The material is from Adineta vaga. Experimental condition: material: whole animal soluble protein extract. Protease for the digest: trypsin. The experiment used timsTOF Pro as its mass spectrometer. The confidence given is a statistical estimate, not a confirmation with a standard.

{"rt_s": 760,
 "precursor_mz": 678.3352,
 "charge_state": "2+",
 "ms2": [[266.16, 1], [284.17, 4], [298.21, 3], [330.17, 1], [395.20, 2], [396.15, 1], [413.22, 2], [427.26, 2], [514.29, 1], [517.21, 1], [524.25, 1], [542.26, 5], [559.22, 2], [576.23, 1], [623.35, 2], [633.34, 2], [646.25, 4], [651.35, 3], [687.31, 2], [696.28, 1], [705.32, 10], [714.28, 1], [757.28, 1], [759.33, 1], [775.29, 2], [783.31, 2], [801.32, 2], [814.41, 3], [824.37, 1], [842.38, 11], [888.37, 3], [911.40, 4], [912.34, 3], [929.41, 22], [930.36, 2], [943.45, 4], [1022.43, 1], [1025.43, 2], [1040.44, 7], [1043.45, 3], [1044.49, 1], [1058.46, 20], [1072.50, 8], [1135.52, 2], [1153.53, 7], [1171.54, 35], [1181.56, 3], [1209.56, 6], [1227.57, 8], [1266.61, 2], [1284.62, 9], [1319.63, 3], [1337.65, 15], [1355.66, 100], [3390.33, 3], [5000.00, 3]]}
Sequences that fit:
#1 ALLESHYEEHK | 65%
#2 AILESHYEEHK | 35%
The sequence fits with Ile and with Leu.
Peak annotations (first sequence): 266.16 [y2-H2O]; 284.17 [y2]; 298.21 [b3]; 330.17 [int LES]; 395.20 [y3-H2O]; 396.15 [int EEH]; 413.22 [y3]; 427.26 [b4]; 514.29 [b5]; 517.21 [int ESHY]; 524.25 [y4-H2O]; 542.26 [y4]; 559.22 [int HYEE]; 623.35 [a6]; 633.34 [b6-H2O]; 651.35 [b6]; 687.31 [y5-H2O]; 705.32 [y5]; 814.41 [b7]; 824.37 [y6-H2O]; 842.38 [y6]; 911.40 [y7-H2O]; 929.41 [y7]; 943.45 [b8]; 1040.44 [y8-H2O]; 1058.46 [y8]; 1072.50 [b9]; 1153.53 [y9-H2O]; 1171.54 [y9]; 1181.56 [a10]; 1209.56 [b10]; 1266.61 [y10-H2O]; 1284.62 [y10]; 1355.66 [p]